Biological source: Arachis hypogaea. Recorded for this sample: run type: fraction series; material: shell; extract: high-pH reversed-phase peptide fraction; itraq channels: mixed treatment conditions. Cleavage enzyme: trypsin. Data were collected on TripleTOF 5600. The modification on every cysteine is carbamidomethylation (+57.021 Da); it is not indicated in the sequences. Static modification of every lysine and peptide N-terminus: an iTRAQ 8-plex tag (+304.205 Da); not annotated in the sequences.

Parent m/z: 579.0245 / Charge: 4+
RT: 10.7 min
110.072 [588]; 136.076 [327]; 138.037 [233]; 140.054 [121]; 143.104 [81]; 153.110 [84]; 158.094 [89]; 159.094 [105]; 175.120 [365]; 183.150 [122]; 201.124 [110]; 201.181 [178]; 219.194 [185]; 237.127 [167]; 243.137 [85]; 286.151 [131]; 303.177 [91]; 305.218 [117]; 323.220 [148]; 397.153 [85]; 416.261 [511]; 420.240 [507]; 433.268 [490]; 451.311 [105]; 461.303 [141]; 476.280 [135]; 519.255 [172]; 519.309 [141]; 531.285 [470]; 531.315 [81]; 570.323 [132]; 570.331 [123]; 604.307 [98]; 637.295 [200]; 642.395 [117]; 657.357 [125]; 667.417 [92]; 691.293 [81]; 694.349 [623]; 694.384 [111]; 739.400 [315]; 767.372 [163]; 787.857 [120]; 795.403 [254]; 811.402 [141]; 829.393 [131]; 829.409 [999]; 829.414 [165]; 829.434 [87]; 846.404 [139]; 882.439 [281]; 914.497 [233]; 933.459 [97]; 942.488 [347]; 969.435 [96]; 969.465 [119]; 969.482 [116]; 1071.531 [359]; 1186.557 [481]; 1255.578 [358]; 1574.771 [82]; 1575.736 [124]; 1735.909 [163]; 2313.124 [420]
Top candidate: QHSGDIEDSASSTYDLQR
Probability: 99%
Other contenders: none
Matched intensity: 56%
Bonds covered: 16 of 17
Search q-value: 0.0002
Neutral mass: 2312.069 Da
Order taken from the database: G4-D5
Peak annotations:
175.120,y1
303.177,y2
416.261,y3
531.285,y4
694.349,y5
795.403,y6
882.439,y7
969.465,y8
433.268,b1
570.331,b2
657.357,b3
829.409,b5
942.488,b6
1071.531,b7
1186.557,b8
637.295,b9++
158.094,y1-NH3
286.151,y2-NH3
811.402,b5-H2O
1255.578,b9-H2O
914.497,a6
110.072,imm(H)
136.076,imm(Y)